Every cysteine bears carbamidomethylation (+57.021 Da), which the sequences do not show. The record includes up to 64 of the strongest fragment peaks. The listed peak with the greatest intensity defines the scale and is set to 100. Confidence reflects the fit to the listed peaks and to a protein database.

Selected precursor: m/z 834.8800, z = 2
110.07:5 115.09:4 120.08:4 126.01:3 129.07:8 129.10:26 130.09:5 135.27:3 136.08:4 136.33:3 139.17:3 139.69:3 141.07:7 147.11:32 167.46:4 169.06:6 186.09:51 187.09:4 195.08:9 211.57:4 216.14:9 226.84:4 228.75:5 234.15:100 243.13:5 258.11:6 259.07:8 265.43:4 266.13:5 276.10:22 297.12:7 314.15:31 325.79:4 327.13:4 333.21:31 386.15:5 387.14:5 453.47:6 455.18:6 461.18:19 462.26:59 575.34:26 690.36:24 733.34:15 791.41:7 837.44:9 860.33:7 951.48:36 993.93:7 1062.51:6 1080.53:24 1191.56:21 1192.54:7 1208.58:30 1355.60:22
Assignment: GQQM(ox)QENFDIEVSK
Est. probability: 99%
Modified residues: oxidation on M4
Molecular formula: C69H109N19O27S
Intensity explained: 79%
Source protein: Phospholipase DDHD1 (DDHD1, Q8NEL9)
Taxon: Homo sapiens
Neutral mass: 1667.745 Da
Order not fixed by the main ion series: G1-Q2
Annotated peaks: 120.08 [imm F], 129.10 [y1-H2O+], 130.09 [y1-NH3+], 147.11 [y1+], 169.06 [b2-NH3+], 186.09 [b2+], 187.09 [b2+ iso1], 216.14 [y2-H2O+], 234.15 [y2+], 243.13 [int. IE], 258.11 [int. QE], 276.10 [int. QM(ox)], 297.12 [b3-NH3+], 314.15 [b3+], 333.21 [y3+], 461.18 [b4+], 462.26 [y4+], 575.34 [y5+], 690.36 [y6+], 733.34 [y12-H2O++], 837.44 [y7+], 951.48 [y8+], 1062.51 [y9-H2O+], 1080.53 [y9+], 1191.56 [y10-NH3+], 1208.58 [y10+]

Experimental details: The sample comes from Homo sapiens. Conditions of this sample: strain: HEK293T; material: cells; method: Q Exactive, data-dependent MS/MS. Protease used: trypsin. Fragmentation: HCD.